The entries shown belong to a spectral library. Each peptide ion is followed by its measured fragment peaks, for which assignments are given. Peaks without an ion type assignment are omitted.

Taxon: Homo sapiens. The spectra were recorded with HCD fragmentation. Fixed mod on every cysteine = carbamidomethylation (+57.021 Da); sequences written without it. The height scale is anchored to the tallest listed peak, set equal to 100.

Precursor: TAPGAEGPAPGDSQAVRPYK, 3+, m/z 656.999
130.087 1 y1-NH3
145.098 9 a2
155.082 9 b2-H2O
173.093 5 b2
226.119 11 internal APG
270.109 5 internal PGD
309.157 2 b4-H2O
327.168 2 b4
355.163 11 internal PGAE
407.230 5 y3
412.184 5 internal PGAEG
474.770 5 y8 2+
475.271 6 y8 2+ 13C
552.280 2 y10-NH3 2+
563.332 5 y4
599.638 79 y18 3+
599.972 100 y18 3+ 13C
609.320 28 y11 2+
644.839 2 y12 2+
662.399 2 y5
684.859 1 y13-NH3 2+
693.362 8 y13 2+
693.867 9 y13 2+ 13C
721.875 24 y14 2+
733.439 10 y6
777.396 2 y15-H2O 2+
786.399 7 y15 2+
821.918 8 y16 2+
850.426 18 y17 2+
861.500 2 y7
898.950 15 y18 2+
948.537 4 y8
1120.568 2 y10
1217.642 11 y11
Certainty: firm

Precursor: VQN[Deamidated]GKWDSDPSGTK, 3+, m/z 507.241
129.103 49 y1-H2O
130.087 5 y1-NH3
147.113 8 y1
159.092 5 immonium W
185.093 2 internal PS
186.124 8 internal GK
203.067 1 internal DS
211.108 22 b2-NH3
224.103 1 internal PSG-H2O
228.135 17 b2
230.151 3 y2-H2O
242.114 1 internal PSG
245.137 2 y5 2+
248.161 6 y2
287.172 1 y3-H2O
301.150 5 internal N[Deamidated]GK
302.114 2 internal WD
305.183 8 y3
325.152 3 b3-H2O
343.162 7 b3
372.204 1 internal GKW
374.203 2 y4-H2O
392.215 7 y4
471.258 13 y5-H2O
487.231 9 internal N[Deamidated]GKW
489.268 100 y5
504.171 3 internal WDSD
560.770 1 y10 2+
589.278 5 y11 2+
604.297 3 y6
637.784 1 y12-H2O 2+
638.286 1 y12-H2O 2+ 13C
646.792 6 y12 2+
673.319 1 y7-H2O
691.327 12 y7
701.817 1 y13-H2O 2+
702.310 7 y13-NH3 2+
788.338 2 y8-H2O
806.354 17 y8
974.420 2 y9-H2O
992.433 21 y9
Certainty: firm